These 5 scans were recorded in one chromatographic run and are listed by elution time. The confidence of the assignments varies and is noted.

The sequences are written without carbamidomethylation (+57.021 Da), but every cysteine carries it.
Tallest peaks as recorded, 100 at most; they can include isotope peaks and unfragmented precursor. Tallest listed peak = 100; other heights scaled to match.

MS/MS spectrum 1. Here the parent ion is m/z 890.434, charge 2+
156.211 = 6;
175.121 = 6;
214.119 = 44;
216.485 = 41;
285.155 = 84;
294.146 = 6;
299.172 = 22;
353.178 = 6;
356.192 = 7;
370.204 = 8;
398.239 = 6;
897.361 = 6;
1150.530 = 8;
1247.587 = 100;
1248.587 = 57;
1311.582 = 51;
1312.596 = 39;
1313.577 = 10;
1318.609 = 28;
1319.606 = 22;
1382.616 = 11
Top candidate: VNAIAPGFIE[+14.0157]SDM[+15.9949]TER (confidence 15%) or VNAIAPGFIESDM[+15.9949]TE[+14.0157]R (confidence 15%) or VNAIAPGFIESD[+14.0157]M[+15.9949]TER (confidence 10%) or other (confidence 60%)
Neutral mass: 1778.853 Da
Peaks accounted for, taking the likeliest candidate: 1247.587 [y11-CH4SO], 285.155 [b3], 1248.587 [y11-CH4SO isotope], 1311.582 [y11], 214.119 [b2], 1312.596 [y11 isotope], 299.172 [int. NAI], 1382.616 [y12], 1150.530 [y10-CH4SO], 897.361 [y7], 398.239 [b4], 175.121 [y1]

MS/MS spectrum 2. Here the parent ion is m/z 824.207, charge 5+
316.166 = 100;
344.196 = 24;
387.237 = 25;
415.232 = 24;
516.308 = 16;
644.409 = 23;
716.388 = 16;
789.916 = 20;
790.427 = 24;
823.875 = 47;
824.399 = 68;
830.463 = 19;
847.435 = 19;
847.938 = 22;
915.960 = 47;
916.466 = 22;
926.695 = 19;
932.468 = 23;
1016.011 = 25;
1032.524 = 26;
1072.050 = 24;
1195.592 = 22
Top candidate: APFVGTGMEYQAAHDSGAAIIAQHN[+0.9840]GKVVYSDADKIEVR (confidence 85%) or other (confidence 15%)
PTMs: deamidation on N25; Elemental formula: C180H278N50O59S; Protein's organism: Streptococcus mutans; Neutral mass: 4115.999 Da
Peaks accounted for: 316.166 [b3], 915.960 [y16^2+], 1032.524 [y9], 387.237 [a4], 1072.050 [y19^2+], 344.196 [int. PFV], 415.232 [b4], 644.409 [y5], 847.938 [y15^2+ isotope], 1195.592 [y10], 916.466 [y16^2+ isotope], 789.916 [y14^2+], 830.463 [y7], 847.435 [y15^2+], 516.308 [y4]

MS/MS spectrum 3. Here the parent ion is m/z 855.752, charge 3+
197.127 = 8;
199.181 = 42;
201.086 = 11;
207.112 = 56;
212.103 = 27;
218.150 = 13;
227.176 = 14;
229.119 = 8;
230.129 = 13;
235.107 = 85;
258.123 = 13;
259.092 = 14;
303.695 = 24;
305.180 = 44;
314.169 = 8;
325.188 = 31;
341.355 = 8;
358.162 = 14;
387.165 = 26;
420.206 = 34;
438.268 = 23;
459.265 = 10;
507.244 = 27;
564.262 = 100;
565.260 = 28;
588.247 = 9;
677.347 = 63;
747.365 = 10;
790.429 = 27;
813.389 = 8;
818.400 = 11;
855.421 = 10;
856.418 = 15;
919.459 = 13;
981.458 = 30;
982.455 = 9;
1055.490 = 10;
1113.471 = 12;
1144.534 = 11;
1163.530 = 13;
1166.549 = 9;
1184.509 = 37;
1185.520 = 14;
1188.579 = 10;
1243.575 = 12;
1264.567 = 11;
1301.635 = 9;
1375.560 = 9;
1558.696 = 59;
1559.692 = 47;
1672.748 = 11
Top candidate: YAVEEIKPEELTDEELLGSN[+0.9840]SAK (confidence 99%)
PTMs: deamidation on N20; Elemental formula: C111H177N25O44; Protein's organism: Streptococcus mutans; Neutral mass: 2564.234 Da
Peaks accounted for: 564.262 [y6], 235.107 [b2], 677.347 [y7], 207.112 [a2], 305.180 [y3], 199.181 [int. LL-CO], 420.206 [y4], 790.429 [y8], 507.244 [y5], 227.176 [int. LL], 358.162 [int. VEE], 259.092 [int. EE], 919.459 [y9], 1163.530 [y11], 218.150 [y2], 818.400 [y15^2+], 1264.567 [y12], 1188.579 [b10], 1301.635 [b11], 229.119 [int. VE]

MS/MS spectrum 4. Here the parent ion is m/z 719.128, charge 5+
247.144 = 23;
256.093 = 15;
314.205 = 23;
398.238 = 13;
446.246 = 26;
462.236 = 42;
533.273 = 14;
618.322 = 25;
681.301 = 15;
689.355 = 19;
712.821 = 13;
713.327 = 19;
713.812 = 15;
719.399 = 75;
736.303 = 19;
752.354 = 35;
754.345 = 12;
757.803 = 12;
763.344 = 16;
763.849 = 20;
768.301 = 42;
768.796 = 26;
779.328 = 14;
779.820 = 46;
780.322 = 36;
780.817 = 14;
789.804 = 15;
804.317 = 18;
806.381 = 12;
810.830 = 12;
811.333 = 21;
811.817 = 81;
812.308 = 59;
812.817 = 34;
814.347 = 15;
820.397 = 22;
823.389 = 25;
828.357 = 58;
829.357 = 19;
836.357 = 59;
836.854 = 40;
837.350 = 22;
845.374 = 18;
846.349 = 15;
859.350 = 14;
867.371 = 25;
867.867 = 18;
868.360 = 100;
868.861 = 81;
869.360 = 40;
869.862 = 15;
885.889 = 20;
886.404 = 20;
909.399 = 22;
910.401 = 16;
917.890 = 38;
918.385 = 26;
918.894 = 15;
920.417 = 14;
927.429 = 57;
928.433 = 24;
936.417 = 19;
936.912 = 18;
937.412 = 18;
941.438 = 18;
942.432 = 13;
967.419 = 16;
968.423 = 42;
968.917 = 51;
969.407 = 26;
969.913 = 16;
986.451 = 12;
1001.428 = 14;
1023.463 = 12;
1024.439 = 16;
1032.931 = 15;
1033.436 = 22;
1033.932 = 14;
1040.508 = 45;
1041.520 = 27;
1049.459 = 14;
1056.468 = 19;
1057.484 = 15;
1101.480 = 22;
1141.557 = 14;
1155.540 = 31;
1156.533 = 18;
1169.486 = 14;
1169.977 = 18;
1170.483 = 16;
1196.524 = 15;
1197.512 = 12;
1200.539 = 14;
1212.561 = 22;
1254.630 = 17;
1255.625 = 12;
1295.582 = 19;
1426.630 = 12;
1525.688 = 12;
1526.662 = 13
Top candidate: unassigned
Neutral mass: 3590.604 Da

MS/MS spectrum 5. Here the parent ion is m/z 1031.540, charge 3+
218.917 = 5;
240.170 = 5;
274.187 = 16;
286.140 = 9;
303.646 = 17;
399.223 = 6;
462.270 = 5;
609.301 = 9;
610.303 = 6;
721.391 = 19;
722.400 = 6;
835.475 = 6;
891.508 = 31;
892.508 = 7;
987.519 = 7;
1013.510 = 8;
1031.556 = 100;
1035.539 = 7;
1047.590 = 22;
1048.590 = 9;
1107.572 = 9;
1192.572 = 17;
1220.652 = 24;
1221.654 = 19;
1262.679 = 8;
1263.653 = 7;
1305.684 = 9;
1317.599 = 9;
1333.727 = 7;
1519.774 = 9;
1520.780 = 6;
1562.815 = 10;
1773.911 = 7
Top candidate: TKSGDSFAVADLPGLIEGASQGVGLGTQFLR with an M+1 precursor (confidence 60%) or other (confidence 40%)
Neutral mass: 3091.598 Da (M+1 peak)
Peaks accounted for: 891.508 [y8], 1047.590 [y10], 721.391 [y6], 1192.572 [b12], 1519.774 [y15], 286.140 [int. VAD], 1048.590 [y10 isotope], 1262.679 [y12], 1333.727 [y13], 892.508 [y8 isotope], 1520.780 [y15 isotope], 722.400 [y6 isotope], 399.223 [int. VADL]

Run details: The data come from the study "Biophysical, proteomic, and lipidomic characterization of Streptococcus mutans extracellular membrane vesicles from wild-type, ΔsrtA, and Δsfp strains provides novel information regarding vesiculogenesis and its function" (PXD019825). The sample originates from Streptococcus mutans serotype C. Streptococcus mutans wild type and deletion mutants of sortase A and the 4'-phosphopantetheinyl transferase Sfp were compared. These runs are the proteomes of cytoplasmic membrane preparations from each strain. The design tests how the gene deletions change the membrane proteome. Conditions of this sample: material: cytoplasmic membrane; medium: Terleckyj defined medium; genotype: srtA deletion. The enzyme used for digestion was trypsin. MS used: Q Exactive HF.